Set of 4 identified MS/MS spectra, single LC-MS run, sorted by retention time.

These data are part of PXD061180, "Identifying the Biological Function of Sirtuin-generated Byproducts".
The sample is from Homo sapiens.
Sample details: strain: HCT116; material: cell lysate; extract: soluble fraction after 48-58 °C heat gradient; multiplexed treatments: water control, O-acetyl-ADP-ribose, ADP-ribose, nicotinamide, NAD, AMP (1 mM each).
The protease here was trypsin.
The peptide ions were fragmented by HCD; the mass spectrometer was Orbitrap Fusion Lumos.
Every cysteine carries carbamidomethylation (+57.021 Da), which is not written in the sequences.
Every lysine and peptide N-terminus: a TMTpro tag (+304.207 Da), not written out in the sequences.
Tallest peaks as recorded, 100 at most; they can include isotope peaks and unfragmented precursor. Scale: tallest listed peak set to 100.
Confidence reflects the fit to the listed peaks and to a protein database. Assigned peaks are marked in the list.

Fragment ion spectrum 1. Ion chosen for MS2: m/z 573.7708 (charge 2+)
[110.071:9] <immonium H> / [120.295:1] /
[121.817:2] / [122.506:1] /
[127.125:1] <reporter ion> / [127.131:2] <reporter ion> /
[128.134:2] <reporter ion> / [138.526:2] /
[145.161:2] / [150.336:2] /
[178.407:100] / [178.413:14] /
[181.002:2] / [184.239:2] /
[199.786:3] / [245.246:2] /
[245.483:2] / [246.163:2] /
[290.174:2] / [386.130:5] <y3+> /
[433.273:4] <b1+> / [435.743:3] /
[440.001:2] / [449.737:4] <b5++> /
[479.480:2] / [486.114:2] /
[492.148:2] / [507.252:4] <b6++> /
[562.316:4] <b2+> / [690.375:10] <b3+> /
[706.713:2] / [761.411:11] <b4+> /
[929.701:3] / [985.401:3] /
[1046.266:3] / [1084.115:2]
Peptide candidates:
* QEQAHDD (99%)
Matched intensity: 26%; Protein match: Superkiller complex protein 8 (SKIC8, Q9GZS3)

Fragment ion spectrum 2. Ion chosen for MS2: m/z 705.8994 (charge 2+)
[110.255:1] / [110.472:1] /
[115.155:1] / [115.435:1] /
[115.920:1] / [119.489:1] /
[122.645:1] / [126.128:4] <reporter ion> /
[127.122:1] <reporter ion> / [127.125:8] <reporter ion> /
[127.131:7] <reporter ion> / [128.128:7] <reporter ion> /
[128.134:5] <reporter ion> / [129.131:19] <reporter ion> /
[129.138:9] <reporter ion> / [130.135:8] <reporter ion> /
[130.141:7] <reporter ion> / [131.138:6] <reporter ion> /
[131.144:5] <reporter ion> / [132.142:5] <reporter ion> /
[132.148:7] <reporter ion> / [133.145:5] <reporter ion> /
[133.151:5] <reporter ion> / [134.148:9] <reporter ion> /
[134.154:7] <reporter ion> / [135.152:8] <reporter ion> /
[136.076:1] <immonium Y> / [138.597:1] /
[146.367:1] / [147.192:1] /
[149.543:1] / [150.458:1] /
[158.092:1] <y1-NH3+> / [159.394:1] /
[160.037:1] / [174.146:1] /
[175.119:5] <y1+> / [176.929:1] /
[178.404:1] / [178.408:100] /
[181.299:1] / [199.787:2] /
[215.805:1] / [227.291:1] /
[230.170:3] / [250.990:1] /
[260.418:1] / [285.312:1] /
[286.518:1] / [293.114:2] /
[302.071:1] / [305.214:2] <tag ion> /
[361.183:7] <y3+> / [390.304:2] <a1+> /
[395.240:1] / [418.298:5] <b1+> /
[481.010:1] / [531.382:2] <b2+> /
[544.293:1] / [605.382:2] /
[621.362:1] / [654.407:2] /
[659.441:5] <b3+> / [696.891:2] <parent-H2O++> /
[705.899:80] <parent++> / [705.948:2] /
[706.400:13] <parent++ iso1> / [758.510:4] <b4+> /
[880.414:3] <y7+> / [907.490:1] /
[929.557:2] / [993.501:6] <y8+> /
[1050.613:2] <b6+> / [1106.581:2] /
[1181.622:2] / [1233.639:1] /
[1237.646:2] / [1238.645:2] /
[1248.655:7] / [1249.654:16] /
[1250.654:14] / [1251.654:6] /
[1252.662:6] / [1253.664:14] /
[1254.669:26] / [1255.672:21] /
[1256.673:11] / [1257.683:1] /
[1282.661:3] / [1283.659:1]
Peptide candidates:
* LIQVYEGER (99%)
Matched intensity: 49%

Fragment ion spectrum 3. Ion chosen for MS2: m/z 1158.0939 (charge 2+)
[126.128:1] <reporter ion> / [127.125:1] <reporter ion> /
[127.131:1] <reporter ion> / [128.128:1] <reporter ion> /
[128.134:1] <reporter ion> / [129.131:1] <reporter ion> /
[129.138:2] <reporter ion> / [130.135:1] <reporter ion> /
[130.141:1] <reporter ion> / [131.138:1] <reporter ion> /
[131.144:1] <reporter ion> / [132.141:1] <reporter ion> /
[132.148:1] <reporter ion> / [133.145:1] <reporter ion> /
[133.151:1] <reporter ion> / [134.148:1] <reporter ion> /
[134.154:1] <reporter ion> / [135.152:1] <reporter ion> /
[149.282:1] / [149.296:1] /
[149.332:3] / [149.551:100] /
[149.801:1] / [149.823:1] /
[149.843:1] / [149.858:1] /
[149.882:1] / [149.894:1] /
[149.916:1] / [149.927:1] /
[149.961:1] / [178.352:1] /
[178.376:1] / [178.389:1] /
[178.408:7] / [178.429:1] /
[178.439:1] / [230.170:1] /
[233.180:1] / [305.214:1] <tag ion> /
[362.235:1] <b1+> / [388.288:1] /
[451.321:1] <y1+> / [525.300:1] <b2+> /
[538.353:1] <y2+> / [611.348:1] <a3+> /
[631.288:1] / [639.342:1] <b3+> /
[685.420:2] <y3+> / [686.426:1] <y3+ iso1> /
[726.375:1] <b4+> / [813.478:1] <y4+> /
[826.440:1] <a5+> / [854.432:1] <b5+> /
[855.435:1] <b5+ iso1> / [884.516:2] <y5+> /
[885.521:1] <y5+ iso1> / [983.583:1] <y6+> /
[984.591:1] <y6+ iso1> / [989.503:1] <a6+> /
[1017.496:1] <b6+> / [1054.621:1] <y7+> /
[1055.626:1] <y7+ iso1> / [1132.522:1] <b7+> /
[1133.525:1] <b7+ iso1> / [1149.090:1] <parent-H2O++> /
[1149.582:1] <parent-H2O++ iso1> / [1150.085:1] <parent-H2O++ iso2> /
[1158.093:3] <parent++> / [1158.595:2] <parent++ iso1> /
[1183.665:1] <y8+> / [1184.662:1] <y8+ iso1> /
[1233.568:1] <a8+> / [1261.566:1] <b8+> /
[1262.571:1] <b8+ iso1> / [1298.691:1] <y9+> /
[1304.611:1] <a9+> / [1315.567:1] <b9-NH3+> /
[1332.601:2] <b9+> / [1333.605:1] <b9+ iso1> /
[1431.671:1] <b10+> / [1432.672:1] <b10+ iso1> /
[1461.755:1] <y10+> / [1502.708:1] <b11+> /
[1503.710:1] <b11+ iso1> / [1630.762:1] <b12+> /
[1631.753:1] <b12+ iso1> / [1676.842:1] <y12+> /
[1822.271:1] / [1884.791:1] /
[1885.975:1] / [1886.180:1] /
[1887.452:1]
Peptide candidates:
* GYNSQYDEAVAQFSK (90%)
Matched intensity: 31%; Protein match: Nuclear autoantigenic sperm protein (NASP, P49321)

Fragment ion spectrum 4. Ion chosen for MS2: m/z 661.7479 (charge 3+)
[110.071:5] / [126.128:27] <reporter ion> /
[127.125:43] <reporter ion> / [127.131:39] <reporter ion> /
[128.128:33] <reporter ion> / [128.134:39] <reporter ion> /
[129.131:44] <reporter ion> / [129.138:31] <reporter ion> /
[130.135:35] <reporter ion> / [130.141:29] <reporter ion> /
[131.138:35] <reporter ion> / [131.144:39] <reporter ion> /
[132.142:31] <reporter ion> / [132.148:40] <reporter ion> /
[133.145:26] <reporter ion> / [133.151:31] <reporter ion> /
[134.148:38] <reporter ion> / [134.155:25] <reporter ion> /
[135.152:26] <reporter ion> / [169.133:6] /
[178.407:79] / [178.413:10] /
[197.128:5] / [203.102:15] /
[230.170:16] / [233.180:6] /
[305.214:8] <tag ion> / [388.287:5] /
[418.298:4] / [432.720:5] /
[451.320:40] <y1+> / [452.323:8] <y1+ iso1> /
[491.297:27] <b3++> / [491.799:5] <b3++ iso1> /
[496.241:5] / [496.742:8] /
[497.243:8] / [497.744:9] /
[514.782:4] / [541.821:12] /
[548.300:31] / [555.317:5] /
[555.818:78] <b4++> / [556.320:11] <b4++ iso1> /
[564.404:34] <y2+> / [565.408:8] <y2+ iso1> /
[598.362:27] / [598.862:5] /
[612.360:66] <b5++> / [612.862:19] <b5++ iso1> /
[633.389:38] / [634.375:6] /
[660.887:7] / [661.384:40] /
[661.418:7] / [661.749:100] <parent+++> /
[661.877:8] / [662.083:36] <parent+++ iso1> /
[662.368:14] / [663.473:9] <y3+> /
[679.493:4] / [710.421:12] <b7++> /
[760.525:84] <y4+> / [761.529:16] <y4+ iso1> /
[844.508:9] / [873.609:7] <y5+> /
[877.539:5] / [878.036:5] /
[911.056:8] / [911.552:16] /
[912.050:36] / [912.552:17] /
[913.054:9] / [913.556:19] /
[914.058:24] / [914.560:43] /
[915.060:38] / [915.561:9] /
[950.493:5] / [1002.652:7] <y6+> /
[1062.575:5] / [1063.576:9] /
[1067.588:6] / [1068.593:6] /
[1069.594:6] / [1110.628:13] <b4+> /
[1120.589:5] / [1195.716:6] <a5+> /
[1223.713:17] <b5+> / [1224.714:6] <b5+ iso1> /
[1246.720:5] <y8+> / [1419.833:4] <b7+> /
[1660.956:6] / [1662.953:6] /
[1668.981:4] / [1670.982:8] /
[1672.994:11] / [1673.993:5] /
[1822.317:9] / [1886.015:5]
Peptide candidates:
* KEDEIPVLK (99%)
Matched intensity: 63%; Protein match: Eukaryotic translation initiation factor 5B (EIF5B, O60841)